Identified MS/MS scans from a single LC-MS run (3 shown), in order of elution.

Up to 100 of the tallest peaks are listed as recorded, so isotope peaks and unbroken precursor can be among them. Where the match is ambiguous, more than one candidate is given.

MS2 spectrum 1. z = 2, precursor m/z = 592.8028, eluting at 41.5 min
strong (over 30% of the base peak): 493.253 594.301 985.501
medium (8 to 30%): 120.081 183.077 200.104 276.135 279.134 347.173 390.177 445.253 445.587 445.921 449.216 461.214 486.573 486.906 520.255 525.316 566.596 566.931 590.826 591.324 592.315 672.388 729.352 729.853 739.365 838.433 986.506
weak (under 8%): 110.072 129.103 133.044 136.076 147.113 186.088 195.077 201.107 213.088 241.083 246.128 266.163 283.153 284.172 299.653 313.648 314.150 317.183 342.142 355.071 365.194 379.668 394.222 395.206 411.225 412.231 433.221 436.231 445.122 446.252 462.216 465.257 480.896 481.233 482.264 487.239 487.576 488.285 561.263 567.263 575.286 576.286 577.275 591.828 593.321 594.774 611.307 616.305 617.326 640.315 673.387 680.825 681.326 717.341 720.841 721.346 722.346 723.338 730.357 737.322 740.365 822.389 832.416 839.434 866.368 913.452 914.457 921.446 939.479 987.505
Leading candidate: AQFVQEATYK (very strong, 99%)
Calculated monoisotopic mass: 1183.5873 Da
Precursor error: +3.1 ppm
Intensity explained: 26%
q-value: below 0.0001
Protein match: Alpha-fetoprotein (AFP, P02771)
Fragment ions: 120.081 (immonium F), 129.103 (y1-H2O), 136.076 (immonium Y), 147.113 (y1), 183.077 (b2-NH3), 200.104 (b2), 201.107 (b2+i), 347.173 (b3), 411.225 (y3), 482.264 (y4), 493.253 (y8^2), 611.307 (y5), 739.365 (y6), 740.365 (y6+i), 838.433 (y7), 839.434 (y7+i), 985.501 (y8), 986.506 (y8+i), 987.505 (y8+2i)

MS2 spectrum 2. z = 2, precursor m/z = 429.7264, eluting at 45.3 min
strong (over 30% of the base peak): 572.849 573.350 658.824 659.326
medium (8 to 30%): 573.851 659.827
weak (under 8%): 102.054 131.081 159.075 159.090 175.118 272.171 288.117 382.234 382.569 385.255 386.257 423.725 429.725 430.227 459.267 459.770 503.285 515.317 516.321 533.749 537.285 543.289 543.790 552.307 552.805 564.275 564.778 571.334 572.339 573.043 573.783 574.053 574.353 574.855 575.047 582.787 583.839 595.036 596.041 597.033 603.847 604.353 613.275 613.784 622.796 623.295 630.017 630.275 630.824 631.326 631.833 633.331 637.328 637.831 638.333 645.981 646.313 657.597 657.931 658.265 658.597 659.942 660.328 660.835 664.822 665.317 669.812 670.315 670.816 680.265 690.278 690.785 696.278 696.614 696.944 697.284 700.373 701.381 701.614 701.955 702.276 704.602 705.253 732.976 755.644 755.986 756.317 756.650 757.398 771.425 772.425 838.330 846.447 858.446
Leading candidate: TGEWLPR (strong, 85%) or something else (very weak, 15%)
Calculated monoisotopic mass: 857.4396 Da
Precursor error: -1.5 ppm
Intensity explained: 7%
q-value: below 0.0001
Protein match: Pulmonary surfactant-associated protein B (SFTPB, P07988)
Fragment ions: 102.054 (immonium E), 131.081 (a2), 159.075 (b2), 159.090 (immonium W), 175.118 (y1), 272.171 (y2), 288.117 (b3), 385.255 (y3), 386.257 (y3+i), 429.725 (p^2), 430.227 (p^2+i), 571.334 (y4), 572.339 (y4+i), 700.373 (y5), 701.381 (y5+i), 757.398 (y6), 858.446 (p)

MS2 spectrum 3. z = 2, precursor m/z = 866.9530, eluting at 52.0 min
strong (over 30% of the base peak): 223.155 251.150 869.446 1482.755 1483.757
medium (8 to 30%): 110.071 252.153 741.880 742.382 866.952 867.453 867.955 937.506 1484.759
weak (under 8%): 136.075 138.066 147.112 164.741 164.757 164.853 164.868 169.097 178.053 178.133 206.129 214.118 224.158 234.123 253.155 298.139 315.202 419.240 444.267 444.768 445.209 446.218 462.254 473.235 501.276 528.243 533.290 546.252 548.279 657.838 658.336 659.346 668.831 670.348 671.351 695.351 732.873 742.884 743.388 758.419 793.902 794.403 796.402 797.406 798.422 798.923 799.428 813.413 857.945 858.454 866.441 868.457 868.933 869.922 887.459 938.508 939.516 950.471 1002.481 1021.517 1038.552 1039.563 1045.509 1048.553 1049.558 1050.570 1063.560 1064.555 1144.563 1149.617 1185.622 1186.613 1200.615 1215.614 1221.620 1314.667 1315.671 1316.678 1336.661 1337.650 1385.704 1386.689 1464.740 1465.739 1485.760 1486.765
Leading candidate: HLPAEFTPAVHASLDK (very strong, 99%)
Calculated monoisotopic mass: 1731.8944 Da
Precursor error: -1.7 ppm
Intensity explained: 79%
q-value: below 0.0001
Protein match: Hemoglobin subunit alpha (HBA1, P69905)
Fragment ions: 110.071 (immonium H), 147.112 (y1), 169.097 (PA internal), 223.155 (a2), 224.158 (a2+i), 251.150 (b2), 252.153 (b2+i), 253.155 (b2+2i), 298.139 (PAE internal), 419.240 (b4), 445.209 (PAEF internal), 462.254 (y4), 533.290 (y5), 546.252 (PAEFT internal), 548.279 (b5), 657.838 (y12^2), 658.336 (y12^2+i), 670.348 (y6), 671.351 (y6+i), 695.351 (b6), 732.873 (y14-H2O^2), 741.880 (y14^2), 742.382 (y14^2+i), 742.884 (y14^2+2i), 743.388 (y14^2+3i), 793.902 (b15^2), 794.403 (b15^2+i), 796.402 (b7), 797.406 (b7+i), 798.422 (y15^2), 798.923 (y15^2+i), 799.428 (y15^2+2i), 857.945 (p-H2O^2), 858.454 (p-H2O^2+i), 866.952 (p^2), 867.453 (p^2+i), 867.955 (p^2+2i), 868.457 (p^2+3i), 937.506 (y9), 938.508 (y9+i), 939.516 (y9+2i), 1021.517 (y10-NH3), 1038.552 (y10), 1039.563 (y10+i), 1063.560 (b10), 1064.555 (b10+i), 1185.622 (y11), 1200.615 (b11), 1314.667 (y12), 1315.671 (y12+i), 1316.678 (y12+2i), 1385.704 (y13), 1464.740 (y14-H2O), 1465.739 (y14-H2O+i), 1482.755 (y14), 1483.757 (y14+i), 1484.759 (y14+2i), 1485.760 (y14+3i)

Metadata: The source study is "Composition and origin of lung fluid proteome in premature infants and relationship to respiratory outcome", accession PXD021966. This one is from Homo sapiens. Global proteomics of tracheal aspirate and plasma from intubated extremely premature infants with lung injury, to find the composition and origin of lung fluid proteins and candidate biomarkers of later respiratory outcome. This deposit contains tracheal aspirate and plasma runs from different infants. Experimental condition: material: tracheal aspirate; clinical group: intubated premature infant with lung injury. Protease for the digest: trypsin. The instrument was Q Exactive, and the fragmentation method was HCD.